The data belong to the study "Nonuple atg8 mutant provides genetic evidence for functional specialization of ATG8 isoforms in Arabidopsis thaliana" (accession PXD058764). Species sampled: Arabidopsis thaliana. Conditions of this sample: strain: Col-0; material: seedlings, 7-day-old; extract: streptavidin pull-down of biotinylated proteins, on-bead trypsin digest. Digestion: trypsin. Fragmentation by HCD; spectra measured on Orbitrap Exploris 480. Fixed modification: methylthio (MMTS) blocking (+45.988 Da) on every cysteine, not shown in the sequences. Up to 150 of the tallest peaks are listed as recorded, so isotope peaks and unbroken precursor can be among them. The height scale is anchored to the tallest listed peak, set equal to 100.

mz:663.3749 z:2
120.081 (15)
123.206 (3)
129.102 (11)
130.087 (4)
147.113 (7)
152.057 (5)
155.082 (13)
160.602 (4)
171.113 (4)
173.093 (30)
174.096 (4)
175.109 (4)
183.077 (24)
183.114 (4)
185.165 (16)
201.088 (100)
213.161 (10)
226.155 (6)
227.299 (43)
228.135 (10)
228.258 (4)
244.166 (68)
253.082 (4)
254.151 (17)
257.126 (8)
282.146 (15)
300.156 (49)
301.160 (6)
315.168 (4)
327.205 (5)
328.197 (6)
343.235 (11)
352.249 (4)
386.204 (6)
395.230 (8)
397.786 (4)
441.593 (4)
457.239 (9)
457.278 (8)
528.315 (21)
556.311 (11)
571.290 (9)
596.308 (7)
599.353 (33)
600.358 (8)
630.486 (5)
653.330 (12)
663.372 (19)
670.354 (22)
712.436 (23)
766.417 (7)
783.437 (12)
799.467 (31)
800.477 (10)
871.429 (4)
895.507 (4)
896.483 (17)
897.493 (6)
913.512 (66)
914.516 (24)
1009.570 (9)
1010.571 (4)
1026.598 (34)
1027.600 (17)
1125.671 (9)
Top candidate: EAVLNSLAANVPK
Confidence: 99%
Modified residues: none | Chemical formula: C58H100N16O19 | Calculated mass: 1324.7351 Da | Precursor mass error: +0.1 ppm | Explained intensity: 77% | Bonds covered: 11 of 12 | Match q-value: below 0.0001 | Observed mass: 1324.735 Da | Specificity: one end was not made by the enzyme | Order not fixed by the main ion series: E1-A2
Peak annotations: 201.088: b(2), 244.166: y(2), 913.512: y(9), 300.156: b(3), 1026.598: y(10), 599.353: y(6), 799.467: y(8), 173.093: a(2), 914.516: y(9)+i, 183.077: b(2)-H2O, 712.436: y(7), 528.315: y(5), 663.372: precursor^2, 896.483: y(9)-NH3, 1027.600: y(10)+i, 185.165: int VL-CO, 282.146: b(3)-H2O, 129.102: y(1)-H2O, 343.235: y(3), 213.161: int VL, 800.477: y(8)+i, 228.135: int LN, 1125.671: y(11), 1009.570: y(10)-NH3, 395.230: b(4)-H2O, 600.358: y(6)+i, 257.126: int AAN, 457.278: y(4), 596.308: b(6)-H2O, 147.113: y(1), 897.493: y(9)-NH3+i, 226.155: y(2)-H2O, 386.204: int NSLA, 301.160: b(3)+i, 327.205: int VLN, 171.113: int AV, 895.507: y(9)-H2O, 130.087: y(1)-NH3, 1010.571: y(10)-NH3+i, 315.168: int LNS, 174.096: a(2)+i